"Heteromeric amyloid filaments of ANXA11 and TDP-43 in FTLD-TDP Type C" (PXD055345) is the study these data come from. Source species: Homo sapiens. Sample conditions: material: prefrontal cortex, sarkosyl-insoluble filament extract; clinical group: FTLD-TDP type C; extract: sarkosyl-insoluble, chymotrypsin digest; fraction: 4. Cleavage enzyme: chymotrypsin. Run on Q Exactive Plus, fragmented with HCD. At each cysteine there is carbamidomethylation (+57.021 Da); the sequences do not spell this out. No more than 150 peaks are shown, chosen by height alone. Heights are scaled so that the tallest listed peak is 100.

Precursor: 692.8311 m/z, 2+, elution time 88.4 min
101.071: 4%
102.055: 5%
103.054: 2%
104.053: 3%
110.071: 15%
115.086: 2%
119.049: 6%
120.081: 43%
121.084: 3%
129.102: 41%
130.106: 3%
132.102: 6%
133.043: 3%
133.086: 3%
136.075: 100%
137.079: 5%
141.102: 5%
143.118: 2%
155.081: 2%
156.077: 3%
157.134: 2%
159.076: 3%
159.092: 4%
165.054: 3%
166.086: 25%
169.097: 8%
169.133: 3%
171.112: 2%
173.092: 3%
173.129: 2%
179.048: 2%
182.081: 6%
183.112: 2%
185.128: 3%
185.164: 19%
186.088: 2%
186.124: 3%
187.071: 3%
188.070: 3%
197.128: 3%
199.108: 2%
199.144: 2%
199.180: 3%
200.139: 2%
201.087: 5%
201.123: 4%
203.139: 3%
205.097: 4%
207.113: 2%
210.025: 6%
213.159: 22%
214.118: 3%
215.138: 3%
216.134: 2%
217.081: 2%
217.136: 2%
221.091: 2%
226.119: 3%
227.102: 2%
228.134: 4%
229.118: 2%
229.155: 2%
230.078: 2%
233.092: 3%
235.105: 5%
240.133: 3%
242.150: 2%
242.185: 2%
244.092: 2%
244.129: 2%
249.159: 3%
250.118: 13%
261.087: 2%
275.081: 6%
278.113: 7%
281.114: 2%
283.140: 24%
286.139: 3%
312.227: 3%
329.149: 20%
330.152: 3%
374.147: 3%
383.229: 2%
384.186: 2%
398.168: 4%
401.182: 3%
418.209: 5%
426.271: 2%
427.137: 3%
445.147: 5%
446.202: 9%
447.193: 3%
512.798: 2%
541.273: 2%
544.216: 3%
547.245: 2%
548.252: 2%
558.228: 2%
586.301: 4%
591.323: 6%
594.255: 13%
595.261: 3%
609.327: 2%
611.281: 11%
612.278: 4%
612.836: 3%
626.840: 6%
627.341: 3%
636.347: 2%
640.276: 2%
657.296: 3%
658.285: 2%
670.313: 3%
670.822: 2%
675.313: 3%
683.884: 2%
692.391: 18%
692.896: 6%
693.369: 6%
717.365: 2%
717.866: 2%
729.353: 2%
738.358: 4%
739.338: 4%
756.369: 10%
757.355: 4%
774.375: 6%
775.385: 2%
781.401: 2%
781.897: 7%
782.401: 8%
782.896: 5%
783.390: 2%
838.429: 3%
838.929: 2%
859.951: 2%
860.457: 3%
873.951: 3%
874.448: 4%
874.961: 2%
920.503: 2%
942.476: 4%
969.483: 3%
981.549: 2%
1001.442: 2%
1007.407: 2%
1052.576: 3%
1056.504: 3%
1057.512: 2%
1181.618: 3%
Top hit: IVVNCSTPANYF
Estimated probability: 99%
PTMs: only the fixed ones; Monoisotopic mass: 1383.6493 Da; Intensity explained: 50%; Bond coverage: 8 of 11; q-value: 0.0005; Source protein: 2-oxoglutarate dehydrogenase-like, mitochondrial (OGDHL, Q9ULD0); Species: Homo sapiens; Neutral mass: 1383.648 Da; Order taken from the database: I1-V2, S6-T7, P8-A9
Peak annotations: {"120.081": "imm(F)", "121.084": "imm(F) iso1", "133.043": "imm(C(cam))", "136.075": "imm(Y)", "137.079": "imm(Y) iso1", "141.102": "PA-CO internal", "166.086": "y1", "169.097": "PA internal", "171.112": "TP-CO internal", "185.164": "a2", "186.088": "AN internal", "186.124": "VN-CO internal", "199.108": "TP internal", "199.144": "VV internal", "213.159": "b2", "214.118": "VN internal", "250.118": "NY-CO internal", "275.081": "NC internal", "278.113": "NY internal", "283.140": "PAN internal", "286.139": "STP internal", "312.227": "b3", "329.149": "y2", "330.152": "y2 iso1", "374.147": "VNC internal", "384.186": "TPAN internal", "426.271": "b4", "446.202": "PANY internal", "586.301": "b5", "594.255": "y5-NH3", "595.261": "y5-NH3 iso1", "611.281": "y5", "756.369": "b7-H2O", "757.355": "b7-NH3", "774.375": "b7", "775.385": "b7 iso1", "942.476": "b9", "1056.504": "b10", "1057.512": "b10 iso1"}